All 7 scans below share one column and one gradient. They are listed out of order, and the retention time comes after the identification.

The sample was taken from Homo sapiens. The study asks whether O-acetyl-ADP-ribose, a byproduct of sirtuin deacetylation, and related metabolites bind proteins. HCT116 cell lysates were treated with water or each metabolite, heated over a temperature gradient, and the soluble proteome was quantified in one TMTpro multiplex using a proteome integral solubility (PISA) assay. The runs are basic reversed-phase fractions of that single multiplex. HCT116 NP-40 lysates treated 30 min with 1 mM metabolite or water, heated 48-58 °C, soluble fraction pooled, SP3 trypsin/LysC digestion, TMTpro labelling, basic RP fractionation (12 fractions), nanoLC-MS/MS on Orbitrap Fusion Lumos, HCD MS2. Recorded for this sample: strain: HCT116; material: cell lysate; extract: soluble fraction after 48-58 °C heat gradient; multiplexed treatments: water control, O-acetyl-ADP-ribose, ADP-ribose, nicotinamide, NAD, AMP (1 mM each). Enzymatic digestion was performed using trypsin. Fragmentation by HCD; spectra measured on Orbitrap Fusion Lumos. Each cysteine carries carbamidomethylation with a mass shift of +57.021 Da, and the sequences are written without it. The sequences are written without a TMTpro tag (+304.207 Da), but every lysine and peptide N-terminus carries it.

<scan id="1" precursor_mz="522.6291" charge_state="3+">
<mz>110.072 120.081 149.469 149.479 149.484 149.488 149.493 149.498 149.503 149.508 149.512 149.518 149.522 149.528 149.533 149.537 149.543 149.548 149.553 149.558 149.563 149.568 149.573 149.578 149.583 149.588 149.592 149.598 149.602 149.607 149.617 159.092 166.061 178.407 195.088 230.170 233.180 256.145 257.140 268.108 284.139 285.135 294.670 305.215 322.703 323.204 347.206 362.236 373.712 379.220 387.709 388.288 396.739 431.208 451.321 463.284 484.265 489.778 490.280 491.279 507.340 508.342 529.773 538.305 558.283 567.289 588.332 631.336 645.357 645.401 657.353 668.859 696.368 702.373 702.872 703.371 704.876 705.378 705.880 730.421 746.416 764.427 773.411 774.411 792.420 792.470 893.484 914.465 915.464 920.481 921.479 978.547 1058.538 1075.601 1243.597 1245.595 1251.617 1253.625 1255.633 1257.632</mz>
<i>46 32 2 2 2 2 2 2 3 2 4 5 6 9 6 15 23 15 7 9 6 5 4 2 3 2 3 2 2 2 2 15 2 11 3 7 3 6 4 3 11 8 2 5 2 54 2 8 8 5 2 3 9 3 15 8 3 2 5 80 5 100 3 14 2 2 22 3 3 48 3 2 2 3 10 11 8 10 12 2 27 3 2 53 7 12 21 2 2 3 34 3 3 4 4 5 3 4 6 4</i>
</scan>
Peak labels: y2 at 508.342; b2 at 491.279; y3(2+) at 323.204; b4 at 774.411; y3 at 645.401; imm(H) at 110.072; b5 at 921.479; imm(F) at 120.081; a4 at 746.416; b3 at 588.332; a5 at 893.484; imm(W) at 159.092; y1 at 451.321; y6(2+) at 538.305; y4 at 792.470; int. PW at 284.139; y4(2+) at 396.739; int. FH at 285.135; b1 at 362.236; a2 at 463.284; int. PW-CO at 256.145; tag ion at 305.215; int. FH-CO at 257.140; y6 at 1075.601; int. PWF at 431.208; int. HG at 195.088; b6(2+) at 529.773; b6 at 1058.538; y5 at 978.547; y5(2+) at 489.778; b7(2+) at 558.283
Candidate: GEPWFHGK (0.99)
Recorded at 23.1 min

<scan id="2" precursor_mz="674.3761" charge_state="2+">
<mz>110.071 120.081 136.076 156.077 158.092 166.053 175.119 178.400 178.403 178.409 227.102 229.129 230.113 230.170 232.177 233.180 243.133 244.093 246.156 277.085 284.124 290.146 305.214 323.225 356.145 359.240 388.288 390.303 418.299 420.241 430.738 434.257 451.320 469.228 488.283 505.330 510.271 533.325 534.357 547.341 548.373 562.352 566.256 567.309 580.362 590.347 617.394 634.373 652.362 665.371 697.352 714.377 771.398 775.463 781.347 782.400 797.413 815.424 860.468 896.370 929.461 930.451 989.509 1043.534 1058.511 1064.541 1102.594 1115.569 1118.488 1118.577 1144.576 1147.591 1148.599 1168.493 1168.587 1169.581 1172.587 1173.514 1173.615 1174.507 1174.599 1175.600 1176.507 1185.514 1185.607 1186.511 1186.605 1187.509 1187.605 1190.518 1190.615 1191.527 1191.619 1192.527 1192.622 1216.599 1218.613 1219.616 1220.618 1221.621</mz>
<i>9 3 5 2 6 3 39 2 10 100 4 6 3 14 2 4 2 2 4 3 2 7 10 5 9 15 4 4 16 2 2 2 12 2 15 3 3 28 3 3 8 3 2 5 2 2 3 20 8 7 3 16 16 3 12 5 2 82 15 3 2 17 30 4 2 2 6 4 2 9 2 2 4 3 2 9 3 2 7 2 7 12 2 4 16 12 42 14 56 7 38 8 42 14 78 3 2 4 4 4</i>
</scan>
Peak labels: y7 at 815.424; y1 at 175.119; b6 at 989.509; b2 at 533.325; b3 at 634.373; y8 at 930.451; y6 at 714.377; b1 at 418.299; y4 at 488.283; b5 at 860.468; y3 at 359.240; tag ion at 305.214; int. PEE at 356.145; parent-H2O(2+) at 665.371; b7 at 1102.594; y2-NH3 at 229.129; y1-NH3 at 158.092; a1 at 390.303; y2 at 246.156; y6-NH3 at 697.352; a2 at 505.330; y7-H2O at 797.413; int. PEEI at 469.228
Candidate: LDTPEEIAR (0.99)
Recorded at 23.0 min

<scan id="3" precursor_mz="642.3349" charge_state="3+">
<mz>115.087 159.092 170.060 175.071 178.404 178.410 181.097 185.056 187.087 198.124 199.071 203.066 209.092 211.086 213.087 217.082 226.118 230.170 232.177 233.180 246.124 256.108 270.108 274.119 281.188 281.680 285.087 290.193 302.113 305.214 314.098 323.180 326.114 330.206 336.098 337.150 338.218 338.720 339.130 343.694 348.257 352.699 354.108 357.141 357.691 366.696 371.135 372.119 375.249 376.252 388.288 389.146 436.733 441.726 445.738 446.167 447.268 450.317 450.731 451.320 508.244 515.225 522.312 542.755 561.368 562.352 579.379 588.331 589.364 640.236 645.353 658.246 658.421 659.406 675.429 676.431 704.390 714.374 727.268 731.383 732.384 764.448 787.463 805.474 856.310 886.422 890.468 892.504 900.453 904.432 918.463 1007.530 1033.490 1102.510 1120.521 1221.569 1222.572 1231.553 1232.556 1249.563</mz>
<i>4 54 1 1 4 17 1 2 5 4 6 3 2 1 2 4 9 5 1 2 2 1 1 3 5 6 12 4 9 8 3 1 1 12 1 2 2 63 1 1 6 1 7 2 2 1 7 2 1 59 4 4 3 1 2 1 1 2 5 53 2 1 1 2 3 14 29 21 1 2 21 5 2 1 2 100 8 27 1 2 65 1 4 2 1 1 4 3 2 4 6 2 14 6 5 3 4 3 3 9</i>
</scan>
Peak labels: y3 at 676.431; b5 at 732.384; y3(2+) at 338.720; b1 at 376.252; imm(W) at 159.092; y1 at 451.320; y2 at 579.379; b5-H2O at 714.374; b3 at 588.331; b4 at 645.353; y2-NH3 at 562.352; b7 at 1033.490; y3-NH3(2+) at 330.206; int. PQ at 226.118; int. WD at 302.113; b9 at 1249.563; tag ion at 305.214; a5 at 704.390; int. SWD-H2O at 371.135; b6 at 918.463; a1 at 348.257; y2-NH3(2+) at 281.680; b8-H2O at 1102.510; int. SE-H2O at 199.071; b8 at 1120.521; int. PDGSWD at 658.246; a6 at 890.468; int. PQ-CO at 198.124; y2(2+) at 290.193; int. SE at 217.082; int. SWD at 389.146; y4-H2O at 787.463; a9 isotope at 1222.572; b9-H2O isotope at 1232.556; y5 at 892.504; a9 at 1221.569; int. DS at 203.066; int. SW at 274.119; y2-H2O at 561.368; b9-H2O at 1231.553; y4 at 805.474; int. SW-CO at 246.124; b6-H2O at 900.453; int. DS-H2O at 185.056; y6 at 1007.530; y3-H2O at 658.421; int. PD at 213.087; int. PDGS at 357.141; int. DS-CO at 175.071; int. SW-H2O at 256.108; int. PDG at 270.108; y3-NH3 at 659.406; int. DGSW at 446.167
Candidate: APDGSWDSEPQK (0.99)
Recorded at 19.5 min

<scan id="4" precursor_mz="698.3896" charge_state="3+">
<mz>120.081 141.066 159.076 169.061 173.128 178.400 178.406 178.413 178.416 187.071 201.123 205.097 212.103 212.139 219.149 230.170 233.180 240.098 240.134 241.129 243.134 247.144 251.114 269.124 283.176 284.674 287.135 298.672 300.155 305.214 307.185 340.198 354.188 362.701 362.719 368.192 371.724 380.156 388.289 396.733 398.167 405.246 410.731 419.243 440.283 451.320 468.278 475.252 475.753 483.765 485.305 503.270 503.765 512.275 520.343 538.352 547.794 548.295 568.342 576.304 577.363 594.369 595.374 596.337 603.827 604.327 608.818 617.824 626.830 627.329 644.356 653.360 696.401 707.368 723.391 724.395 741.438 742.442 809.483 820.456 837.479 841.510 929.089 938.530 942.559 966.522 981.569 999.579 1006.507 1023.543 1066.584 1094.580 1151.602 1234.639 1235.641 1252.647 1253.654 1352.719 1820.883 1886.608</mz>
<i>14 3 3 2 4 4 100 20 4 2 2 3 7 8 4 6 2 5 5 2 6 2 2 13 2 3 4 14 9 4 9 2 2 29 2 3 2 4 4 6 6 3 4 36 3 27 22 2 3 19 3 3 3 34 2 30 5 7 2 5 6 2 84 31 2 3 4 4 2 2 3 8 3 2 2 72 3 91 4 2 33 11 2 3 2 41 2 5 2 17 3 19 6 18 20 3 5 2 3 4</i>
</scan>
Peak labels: y4 at 742.442; y3 at 595.374; b3 at 724.395; b5 at 966.522; b4 at 837.479; b2 at 596.337; y2 at 538.352; y1 at 451.320; b1 at 468.278; b9-H2O isotope at 1235.641; b7 at 1094.580; b9-H2O at 1234.639; b6 at 1023.543; imm(F) at 120.081; y5 at 841.510; int. LEG at 300.155; b8 at 1151.602; int. LE at 243.134; y3-H2O at 577.363; y7 at 999.579; b9 isotope at 1253.654; tag ion at 305.214; int. TV-CO at 173.128; a4 at 809.483; int. VF-CO at 219.149; int. GAGT at 287.135; b9 at 1252.647; int. GT at 159.076; int. GT-H2O at 141.066; a3 at 696.401; int. FG at 205.097; a5 at 938.530; a7 at 1066.584; a1 at 440.283; y6 at 942.559; int. VF at 247.144; y2-H2O at 520.343; int. EG at 187.071; b3-NH3 at 707.368; y7-H2O at 981.569; y4-H2O(2+) at 362.719; y4(2+) at 371.724; b6-NH3 at 1006.507; int. EG-H2O at 169.061; b4-NH3 at 820.456; a2 at 568.342; int. TV at 201.123
Candidate: YQQLEGAGTVFGSK (0.99)
Recorded at 49.6 min

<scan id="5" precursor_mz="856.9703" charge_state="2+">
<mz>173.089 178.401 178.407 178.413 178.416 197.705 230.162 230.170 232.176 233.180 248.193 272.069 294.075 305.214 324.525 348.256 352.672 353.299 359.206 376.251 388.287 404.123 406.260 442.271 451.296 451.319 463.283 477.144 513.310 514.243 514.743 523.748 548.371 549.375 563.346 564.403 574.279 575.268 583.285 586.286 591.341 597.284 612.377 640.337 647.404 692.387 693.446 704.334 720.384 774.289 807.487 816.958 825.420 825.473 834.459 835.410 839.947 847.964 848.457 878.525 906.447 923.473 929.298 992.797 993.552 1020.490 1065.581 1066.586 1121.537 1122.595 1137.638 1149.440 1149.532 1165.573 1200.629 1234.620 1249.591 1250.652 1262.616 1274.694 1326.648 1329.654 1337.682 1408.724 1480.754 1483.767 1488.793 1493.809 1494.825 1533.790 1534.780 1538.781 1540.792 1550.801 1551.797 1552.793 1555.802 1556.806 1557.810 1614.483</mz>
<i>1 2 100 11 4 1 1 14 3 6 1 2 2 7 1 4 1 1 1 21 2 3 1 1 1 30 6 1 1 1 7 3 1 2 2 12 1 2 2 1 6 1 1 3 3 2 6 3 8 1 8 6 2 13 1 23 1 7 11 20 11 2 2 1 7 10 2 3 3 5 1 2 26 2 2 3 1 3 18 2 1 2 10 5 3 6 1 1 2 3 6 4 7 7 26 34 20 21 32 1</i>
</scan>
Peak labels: y1 at 451.319; b8 at 1149.532; b5 at 835.410; b1 at 376.251; y5 at 878.525; b9 at 1262.616; y2 at 564.403; parent-NH3(2+) at 848.457; b6 at 906.447; b7 at 1020.490; y9 at 1337.682; b4 at 720.384; y4 at 807.487; tag ion at 305.214; y6 at 993.552; parent-H2O(2+) at 847.964; b3 at 591.341; y3 at 693.446; b2 at 463.283; y7 at 1122.595; a1 at 348.256; a8 at 1121.537; y8 at 1250.652; a9 at 1234.620; a3 at 563.346; a4 at 692.387
Candidate: ASQEDANEIK (0.99)
Recorded at 12.0 min

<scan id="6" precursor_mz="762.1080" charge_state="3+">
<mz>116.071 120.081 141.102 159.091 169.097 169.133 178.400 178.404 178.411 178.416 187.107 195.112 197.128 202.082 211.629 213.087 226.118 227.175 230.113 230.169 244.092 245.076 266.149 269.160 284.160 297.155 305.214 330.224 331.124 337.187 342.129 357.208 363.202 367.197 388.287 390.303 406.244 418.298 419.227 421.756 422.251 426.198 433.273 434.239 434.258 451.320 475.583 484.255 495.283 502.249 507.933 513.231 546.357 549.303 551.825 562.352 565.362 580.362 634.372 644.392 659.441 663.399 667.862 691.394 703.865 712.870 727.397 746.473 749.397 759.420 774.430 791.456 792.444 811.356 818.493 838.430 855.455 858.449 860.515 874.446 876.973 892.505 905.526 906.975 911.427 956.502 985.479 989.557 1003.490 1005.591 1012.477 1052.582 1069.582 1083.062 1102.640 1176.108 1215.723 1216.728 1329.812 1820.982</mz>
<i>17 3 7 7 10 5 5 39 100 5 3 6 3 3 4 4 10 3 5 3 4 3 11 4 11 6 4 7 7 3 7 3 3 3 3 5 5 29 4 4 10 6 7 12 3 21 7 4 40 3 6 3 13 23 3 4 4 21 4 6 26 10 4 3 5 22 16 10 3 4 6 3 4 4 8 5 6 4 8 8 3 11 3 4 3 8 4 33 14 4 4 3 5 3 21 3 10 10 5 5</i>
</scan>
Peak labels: b6 at 989.557; b3 at 659.441; b7 at 1102.640; y1 at 451.320; y2 at 580.362; y3 at 727.397; b2 at 546.357; y5-CH4SO at 892.505; b8 isotope at 1216.728; b4 at 746.473; b8 at 1215.723; y3-CH4SO at 663.399; b5 at 860.515; y5 at 956.502; b1 at 433.273; int. SNE at 331.124; y4 at 855.455; y4-NH3 at 838.430; y6 at 1069.582; tag ion at 305.214; y4-H2O(2+) at 419.227; y6-CH4SO at 1005.591; y2-H2O at 562.352; y4-CH4SO at 791.456
Candidate: QLLSNELLLTQM(+15.99)EK (0.99)
Recorded at 75.7 min

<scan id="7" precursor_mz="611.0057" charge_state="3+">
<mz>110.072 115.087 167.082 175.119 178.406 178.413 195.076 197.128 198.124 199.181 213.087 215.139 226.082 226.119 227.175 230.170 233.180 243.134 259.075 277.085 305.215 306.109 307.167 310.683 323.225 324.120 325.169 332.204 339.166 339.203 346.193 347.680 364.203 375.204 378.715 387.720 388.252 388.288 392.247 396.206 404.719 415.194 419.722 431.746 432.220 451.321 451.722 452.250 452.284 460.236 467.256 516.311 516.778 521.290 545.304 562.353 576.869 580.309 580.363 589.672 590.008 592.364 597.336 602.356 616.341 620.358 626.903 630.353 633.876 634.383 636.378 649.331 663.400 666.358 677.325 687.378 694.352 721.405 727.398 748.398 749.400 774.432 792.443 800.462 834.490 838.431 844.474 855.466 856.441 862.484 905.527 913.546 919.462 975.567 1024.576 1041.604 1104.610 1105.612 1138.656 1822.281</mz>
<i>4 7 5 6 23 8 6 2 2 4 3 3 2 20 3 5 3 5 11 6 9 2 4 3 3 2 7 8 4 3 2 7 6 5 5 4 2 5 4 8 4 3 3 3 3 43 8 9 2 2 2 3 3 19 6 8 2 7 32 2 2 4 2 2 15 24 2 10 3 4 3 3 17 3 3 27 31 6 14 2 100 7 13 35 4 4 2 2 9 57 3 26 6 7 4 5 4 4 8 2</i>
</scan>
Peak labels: b4 at 749.400; b5 at 862.484; y1 at 451.321; y2 at 580.363; b3 at 620.358; b2 at 521.290; y3-CH4SO at 663.400; y3 at 727.398; y4-CH4SO at 792.443; y4 at 856.441; tag ion at 305.215; y3-CH4SO(2+) at 332.204; y2-H2O at 562.353; b6 at 975.567; a4 at 721.405; y3(2+) at 364.203; y4-H2O at 838.431; a5 at 834.490; b7 isotope at 1105.612; b7 at 1104.610; b1 at 392.247; a3 at 592.364; y4-H2O(2+) at 419.722; y5-CH4SO at 905.527; parent-CH4SO(3+) isotope at 590.008; b5-H2O at 844.474; parent-CH4SO(3+) at 589.672
Candidate: SEVELLEM(+15.99)EK (0.99)
Recorded at 40.1 min